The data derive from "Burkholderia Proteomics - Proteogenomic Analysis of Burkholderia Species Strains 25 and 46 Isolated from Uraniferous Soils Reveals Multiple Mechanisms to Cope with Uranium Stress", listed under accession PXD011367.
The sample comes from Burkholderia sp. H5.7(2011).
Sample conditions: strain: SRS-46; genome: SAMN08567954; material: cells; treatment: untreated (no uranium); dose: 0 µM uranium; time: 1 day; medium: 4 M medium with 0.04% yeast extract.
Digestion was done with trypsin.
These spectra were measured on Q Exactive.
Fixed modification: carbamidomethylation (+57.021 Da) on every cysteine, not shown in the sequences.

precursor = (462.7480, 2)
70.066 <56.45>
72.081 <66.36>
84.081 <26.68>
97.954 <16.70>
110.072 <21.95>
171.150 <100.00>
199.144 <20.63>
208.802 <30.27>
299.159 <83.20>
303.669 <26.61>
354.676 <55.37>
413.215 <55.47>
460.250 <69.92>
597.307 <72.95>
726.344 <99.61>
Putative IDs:
1. VVEHGVER 99%
Modified residues: none
Molecular formula: C39H65N13O13
Calculated mass: 923.4825 Da
Mass error: -1.1 ppm
Bonds covered: 4 of 7
Observed mass: 923.481 Da
Order not fixed by the main ion series: G5-R8
Fragment assignments: 72.081 -> imm(V) | 110.072 -> imm(H) | 171.150 -> a(2) | 199.144 -> b(2) | 299.159 -> y(5)++ | 354.676 -> y(6)-H2O++ | 413.215 -> y(7)++ | 460.250 -> y(4) | 597.307 -> y(5) | 726.344 -> y(6)